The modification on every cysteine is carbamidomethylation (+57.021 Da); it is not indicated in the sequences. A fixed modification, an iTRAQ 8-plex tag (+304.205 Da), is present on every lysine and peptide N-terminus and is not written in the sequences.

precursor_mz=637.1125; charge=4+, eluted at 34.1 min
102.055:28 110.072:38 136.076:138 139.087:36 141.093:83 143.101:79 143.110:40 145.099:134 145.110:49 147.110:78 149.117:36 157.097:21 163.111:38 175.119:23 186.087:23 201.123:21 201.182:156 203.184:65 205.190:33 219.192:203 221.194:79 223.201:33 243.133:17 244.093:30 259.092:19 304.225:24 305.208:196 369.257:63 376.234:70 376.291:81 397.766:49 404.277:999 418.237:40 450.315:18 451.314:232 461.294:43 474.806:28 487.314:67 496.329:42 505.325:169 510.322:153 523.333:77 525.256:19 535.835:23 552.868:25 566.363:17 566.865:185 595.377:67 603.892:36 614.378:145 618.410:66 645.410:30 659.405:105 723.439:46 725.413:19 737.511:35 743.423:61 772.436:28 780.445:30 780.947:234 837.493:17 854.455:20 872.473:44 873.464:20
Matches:
* KGPGALGQQDLEEYK (confidence 99%)
PTMs: only the fixed ones
Elemental formula: C92[13C]21H185N28[15N]3O34
Matched intensity: 37%
Bonds covered: 13 of 14
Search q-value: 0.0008
Protein match: Angiotensin-converting enzyme (C7M84_002895, A0A3R7PPB7)
Residues the ladder does not order: P3-G4
Fragment assignments: imm. E (102.055), imm. Y (136.076), cleaved tag (305.208), b1^2 (369.257), b2^2 (397.766), y1 (451.314), b4^2 (474.806), b5^2 (510.322), b6^2 (566.865), b7^2 (595.377), y2 (614.378), b8^2 (659.405), b9^2 (723.439), y3-H2O (725.413), b1 (737.511), y3 (743.423), b10-NH3^2 (772.436), b10^2 (780.947), b11^2 (837.493), y4-H2O (854.455), y4 (872.473)

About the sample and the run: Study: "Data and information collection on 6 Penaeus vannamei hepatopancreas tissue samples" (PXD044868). organism=Penaeus vannamei. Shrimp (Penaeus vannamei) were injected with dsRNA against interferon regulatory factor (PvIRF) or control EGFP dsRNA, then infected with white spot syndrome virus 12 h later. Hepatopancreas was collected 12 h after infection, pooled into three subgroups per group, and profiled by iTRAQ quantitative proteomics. The digest was prepared with trypsin. Data were collected on Q Exactive HF.